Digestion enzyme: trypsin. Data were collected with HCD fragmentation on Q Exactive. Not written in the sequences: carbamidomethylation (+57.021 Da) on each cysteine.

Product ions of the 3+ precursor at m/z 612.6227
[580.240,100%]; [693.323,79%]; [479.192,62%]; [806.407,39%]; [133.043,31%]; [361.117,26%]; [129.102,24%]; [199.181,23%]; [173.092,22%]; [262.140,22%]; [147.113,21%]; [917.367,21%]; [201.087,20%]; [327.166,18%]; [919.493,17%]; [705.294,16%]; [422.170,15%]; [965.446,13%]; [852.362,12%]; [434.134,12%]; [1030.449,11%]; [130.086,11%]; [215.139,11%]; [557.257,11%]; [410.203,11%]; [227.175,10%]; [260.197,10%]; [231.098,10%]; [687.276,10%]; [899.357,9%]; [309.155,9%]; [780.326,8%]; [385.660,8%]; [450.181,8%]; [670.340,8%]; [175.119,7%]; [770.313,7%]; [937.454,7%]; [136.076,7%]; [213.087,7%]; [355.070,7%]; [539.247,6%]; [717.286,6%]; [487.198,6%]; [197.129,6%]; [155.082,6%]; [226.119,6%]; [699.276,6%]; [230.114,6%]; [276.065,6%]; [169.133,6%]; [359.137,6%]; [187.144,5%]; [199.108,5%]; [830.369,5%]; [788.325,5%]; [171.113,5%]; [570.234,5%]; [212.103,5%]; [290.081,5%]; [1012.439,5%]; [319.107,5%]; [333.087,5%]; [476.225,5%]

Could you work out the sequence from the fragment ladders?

Given a precursor m/z of 612.6227 and a charge of 3+, the neutral mass equals 1834.846 Da.

Take water plus a proton (19.018) as the start and read the y series from the C-terminus:
y1 147.113: +128.095 = K
y2 262.140: +115.027 = D
y3 422.170: +160.030 = C(+57.02)
y4 479.192: +57.022 = G
y5 580.240: +101.048 = T
y6 693.323: +113.083 = L/I
y7 806.407: +113.084 = L/I
y8 919.493: +113.086 = L/I
Step from the final y ion to the whole peptide (MH+): 916.36 = an unresolved gap

b ions in order from the N-terminus, measured from a proton (1.007):
b2 201.087: +200.080 = a gap that fits A + E (order open)
b3 361.117: +160.030 = C(+57.02)
b? 687.276: +326.159 = an unresolved gap
b? 788.325: +101.049 = T
b? 917.367: +129.042 = E
b? 1030.449: +113.082 = L/I

From these steps alone: <200.080>C<326.159>TELLLTGCDK. Any L could be I.

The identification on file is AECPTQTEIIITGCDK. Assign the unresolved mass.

200.080 Da is AE, whose residues add up to 200.080.
326.159 Da is PTQ, whose residues add up to 326.159.
Total: 1834.844 Da calculated, 1834.846 Da from the precursor.

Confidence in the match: 0.99
Annotated peaks:
129.102 y1-H2O
130.086 y1-NH3
133.043 imm. C(cam)
147.113 y1
171.113 internal PT-CO
173.092 a2
187.144 internal IT-CO
197.129 internal IT-H2O
199.108 internal PT
199.181 internal II-CO
201.087 b2
212.103 internal TQ-H2O
213.087 internal TE-H2O
215.139 internal IT
227.175 internal II
230.114 internal TQ
231.098 internal TE
262.140 y2
276.065 internal CD
290.081 internal EC
309.155 internal PTQ-H2O
319.107 internal TGC
327.166 internal PTQ
333.087 internal GCD
359.137 internal CPT
361.117 b3
422.170 y3
434.134 internal TGCD
479.192 y4
487.198 internal CPTQ
557.257 internal PTQTE
580.240 y5
670.340 internal PTQTEI
687.276 b6
693.323 y6
770.313 b7-H2O
788.325 b7
806.407 y7
899.357 b8-H2O
917.367 b8
919.493 y8
1012.439 b9-H2O
1030.449 b9